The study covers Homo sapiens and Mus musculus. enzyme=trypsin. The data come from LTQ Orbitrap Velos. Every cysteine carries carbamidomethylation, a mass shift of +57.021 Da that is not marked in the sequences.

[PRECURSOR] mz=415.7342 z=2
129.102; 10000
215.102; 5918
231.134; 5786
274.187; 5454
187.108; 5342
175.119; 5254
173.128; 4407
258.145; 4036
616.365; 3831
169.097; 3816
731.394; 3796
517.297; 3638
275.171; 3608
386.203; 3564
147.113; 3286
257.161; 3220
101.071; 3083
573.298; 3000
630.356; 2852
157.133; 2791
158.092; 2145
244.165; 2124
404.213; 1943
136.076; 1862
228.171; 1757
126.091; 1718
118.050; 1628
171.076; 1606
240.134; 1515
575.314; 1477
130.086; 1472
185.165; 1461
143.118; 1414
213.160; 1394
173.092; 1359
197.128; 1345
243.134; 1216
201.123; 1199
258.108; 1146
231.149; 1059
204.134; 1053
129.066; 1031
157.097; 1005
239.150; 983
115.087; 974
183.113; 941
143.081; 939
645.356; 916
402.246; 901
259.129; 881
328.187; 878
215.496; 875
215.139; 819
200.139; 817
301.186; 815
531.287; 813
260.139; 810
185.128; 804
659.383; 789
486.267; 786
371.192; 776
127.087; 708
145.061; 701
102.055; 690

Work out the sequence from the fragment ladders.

The precursor sits at m/z 415.7342 with charge 2+, so the neutral mass is 829.454 Da.

The y series goes from the C-terminus, and its starting value is water plus a proton (19.018):
y1 147.113: +128.095 = K
y2 275.171: +128.058 = Q
y3 404.213: +129.042 = E
y4 517.297: +113.084 = L/I
y5 616.365: +99.068 = V
y6 731.394: +115.029 = D
From the final y ion to the full peptide (MH+): 99.07 = V

Calculated mass 829.455 Da; matched peptide VDVLEQK. Note that the steps do not separate L from I.

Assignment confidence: 0.99
Peak assignments: 129.102 is y1-H2O | 215.102 is b2 | 187.108 is a2 | 258.145 is y2-NH3 | 616.365 is y5 | 731.394 is y6 | 517.297 is y4 | 275.171 is y2 | 386.203 is y3-H2O | 147.113 is y1 | 257.161 is y2-H2O | 101.071 is Q immonium | 404.213 is y3 | 130.086 is y1-NH3 | 328.187 is int DVL | 371.192 is int LEQ | 102.055 is E immonium